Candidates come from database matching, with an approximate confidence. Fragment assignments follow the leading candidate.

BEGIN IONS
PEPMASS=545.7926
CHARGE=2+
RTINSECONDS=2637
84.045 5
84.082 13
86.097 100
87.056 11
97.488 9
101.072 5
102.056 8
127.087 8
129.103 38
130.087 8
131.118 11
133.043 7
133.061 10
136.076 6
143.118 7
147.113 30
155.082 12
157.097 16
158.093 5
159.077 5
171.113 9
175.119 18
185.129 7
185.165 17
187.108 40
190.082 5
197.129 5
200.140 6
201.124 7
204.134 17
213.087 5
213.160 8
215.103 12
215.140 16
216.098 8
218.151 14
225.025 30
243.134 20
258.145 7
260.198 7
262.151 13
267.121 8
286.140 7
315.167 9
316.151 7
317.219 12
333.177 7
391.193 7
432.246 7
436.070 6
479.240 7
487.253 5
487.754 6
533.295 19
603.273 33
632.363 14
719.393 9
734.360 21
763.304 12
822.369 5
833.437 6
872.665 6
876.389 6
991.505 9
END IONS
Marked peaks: 147.113: y1 +K, 218.151: y2 +A, 317.219: y3 +V, 432.246: y4 +D, 533.295: y5 +T, 632.363: y6 +V, 719.393: y7 +S, 833.437: y8 +N, 991.505: y10 +GT, 157.097: b2 +VG, 258.145: b3 +T, 130.087: y1-NH3, 200.140: y2-H2O, 201.124: y2-NH3, 487.253: y10-H2O(2+), 129.103: a2, 286.140: DVA internal, 316.151: VTD internal, 84.082: imm. K-NH3, 87.056: imm. N, 487.754: y10-H2O(2+) isotope
Peptide call: VGTNSVTDVAK
How sure: 99%
Modifications: none | Molecular formula: C45H79N13O18 | Theoretical neutral mass: 1089.5666 Da | Mass error: +3.7 ppm | Intensity explained: 31% | Precursor neutral mass: 1089.571 Da | Order not shown by the fragments: none

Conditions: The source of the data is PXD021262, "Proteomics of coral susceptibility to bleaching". The study asks how coral proteomes relate to susceptibility to thermal bleaching. Colonies of Montipora capitata were split in half; one half was heated to 30°C to induce bleaching while the other stayed at ambient 25°C, and samples were taken before bleaching and at time points through recovery. Recorded for this sample: organism: Montipora capitata; material: coral tissue and skeletal matrix. enzyme=trypsin. How were the spectra acquired? On Q Exactive, using HCD.